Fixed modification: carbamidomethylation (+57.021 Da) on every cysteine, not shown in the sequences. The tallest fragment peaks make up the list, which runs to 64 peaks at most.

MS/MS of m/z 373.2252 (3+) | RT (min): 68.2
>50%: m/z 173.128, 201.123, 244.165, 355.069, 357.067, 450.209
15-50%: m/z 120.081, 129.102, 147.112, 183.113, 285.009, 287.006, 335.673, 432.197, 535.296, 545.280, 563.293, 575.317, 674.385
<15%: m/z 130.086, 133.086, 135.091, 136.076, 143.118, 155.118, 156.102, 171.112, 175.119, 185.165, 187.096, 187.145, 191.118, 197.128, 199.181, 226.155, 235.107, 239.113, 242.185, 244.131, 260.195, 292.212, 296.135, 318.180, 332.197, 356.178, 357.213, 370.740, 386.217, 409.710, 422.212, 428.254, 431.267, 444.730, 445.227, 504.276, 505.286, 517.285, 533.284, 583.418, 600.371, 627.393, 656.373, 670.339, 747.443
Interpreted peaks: {"y1": 147.112, "y2": 244.165, "y5": 600.371, "y6": 747.443, "b2": 201.123, "y1-H2O": 129.102, "y1-NH3": 130.086, "y2-H2O": 226.155, "b2-H2O": 183.113, "a2": 173.128, "VAF internal": 318.180, "AFL internal": 332.197, "LKD internal": 357.213, "LVAF internal": 431.267, "immonium F": 120.081}
Proposed sequence: SLVAFLKDPK
Certainty: probable
Error: -0.5 ppm; Intensity explained: 40%; Measured neutral mass: 1116.654 Da; Stretches of unproven order: S1-L2, V3-A4, L6-D8

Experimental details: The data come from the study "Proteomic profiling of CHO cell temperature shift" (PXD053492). The sample originates from Cricetulus griseus. The study asks how lowering culture temperature changes the proteome of a monoclonal antibody-producing CHO-K1 cell line. Shake-flask cultures were grown at 37 °C, and after 48 h some flasks were shifted to 31 °C while the others stayed at 37 °C. Cells were sampled for label-free LC-MS/MS proteomics. Recorded for this sample: strain: CHO-K1 (monoclonal antibody producing); material: cells; medium: SFM-II; treatment: 37 °C (no shift). Digestion was done with trypsin. Run on Orbitrap Eclipse, fragmented with HCD.